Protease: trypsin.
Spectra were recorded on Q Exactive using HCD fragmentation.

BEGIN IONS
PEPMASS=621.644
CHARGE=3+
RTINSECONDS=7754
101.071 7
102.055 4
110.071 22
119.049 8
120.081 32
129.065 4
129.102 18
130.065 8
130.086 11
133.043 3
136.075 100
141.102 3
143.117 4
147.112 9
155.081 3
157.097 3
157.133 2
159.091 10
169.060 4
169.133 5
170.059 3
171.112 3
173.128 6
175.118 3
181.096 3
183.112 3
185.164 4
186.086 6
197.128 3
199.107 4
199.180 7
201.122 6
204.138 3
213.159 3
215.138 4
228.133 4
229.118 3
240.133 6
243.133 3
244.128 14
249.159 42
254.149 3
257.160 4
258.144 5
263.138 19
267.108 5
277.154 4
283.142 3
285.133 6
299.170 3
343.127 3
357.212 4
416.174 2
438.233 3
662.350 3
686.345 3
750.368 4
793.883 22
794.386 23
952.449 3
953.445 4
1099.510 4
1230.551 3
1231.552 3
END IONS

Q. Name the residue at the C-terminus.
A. K, lysine.

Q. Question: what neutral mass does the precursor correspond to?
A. With 1.00728 as the proton mass, (m/z − 1.00728) × 3 = 1861.910 Da.

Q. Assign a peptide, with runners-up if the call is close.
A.
* YISGVIMFHETFYQK [near certain]

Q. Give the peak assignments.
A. [(136.075, "imm. Y"), (249.159, "a2"), (120.081, "imm. F"), (794.386, "y13 2+ M+1"), (110.071, "imm. H"), (793.883, "y13 2+"), (129.102, "y1-H2O"), (244.128, "int SGV"), (130.086, "y1-NH3"), (147.112, "y1"), (101.071, "imm. Q"), (285.133, "int FH"), (201.122, "int IS"), (173.128, "int IS-CO"), (267.108, "int HE"), (258.144, "y2-NH3"), (357.212, "int ISGV"), (257.160, "y2-H2O"), (953.445, "y7 M+1"), (750.368, "y12 2+"), (277.154, "b2"), (102.055, "imm. E"), (1099.510, "y8"), (185.164, "int VI-CO"), (952.449, "y7"), (183.112, "int IS-H2O"), (213.159, "int VI"), (1231.552, "y9 M+1"), (157.097, "int GV"), (438.233, "y3"), (686.345, "y5"), (1230.551, "y9"), (416.174, "int MFH")]

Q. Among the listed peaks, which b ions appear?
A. b2.

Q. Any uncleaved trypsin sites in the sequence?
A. It has none.